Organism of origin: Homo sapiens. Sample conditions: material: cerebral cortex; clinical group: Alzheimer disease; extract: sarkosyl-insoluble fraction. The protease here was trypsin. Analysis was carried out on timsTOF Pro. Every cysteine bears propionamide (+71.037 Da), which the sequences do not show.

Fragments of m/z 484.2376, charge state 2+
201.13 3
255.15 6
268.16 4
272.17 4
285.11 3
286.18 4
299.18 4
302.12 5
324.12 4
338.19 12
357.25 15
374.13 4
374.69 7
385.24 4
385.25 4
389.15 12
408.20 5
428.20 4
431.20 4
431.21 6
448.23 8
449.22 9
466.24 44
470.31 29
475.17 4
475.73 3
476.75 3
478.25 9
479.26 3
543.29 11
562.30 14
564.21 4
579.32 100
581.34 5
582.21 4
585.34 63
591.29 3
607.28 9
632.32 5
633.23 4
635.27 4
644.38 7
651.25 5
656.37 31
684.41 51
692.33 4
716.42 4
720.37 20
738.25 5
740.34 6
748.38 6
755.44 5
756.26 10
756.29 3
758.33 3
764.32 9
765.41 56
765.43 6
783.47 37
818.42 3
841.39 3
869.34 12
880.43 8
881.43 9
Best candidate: SDWLQYR - very high, 99%
Mods: none
Matched intensity: 38%
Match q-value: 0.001
Measured neutral mass: 966.461 Da
Cleavage: one end was not made by the enzyme
Order not fixed by the main ion series: Y6-R7
Peak identities: y2 = 338.19; y5-NH3^2 = 374.69; b3 = 389.15; y3-H2O = 448.23; y3-NH3 = 449.22; y3 = 466.24; y4-NH3 = 562.30; y4 = 579.32; internal WLQY = 591.29; y5-NH3 = 748.38; y5 = 765.41; y6 = 880.43; y6 13C = 881.43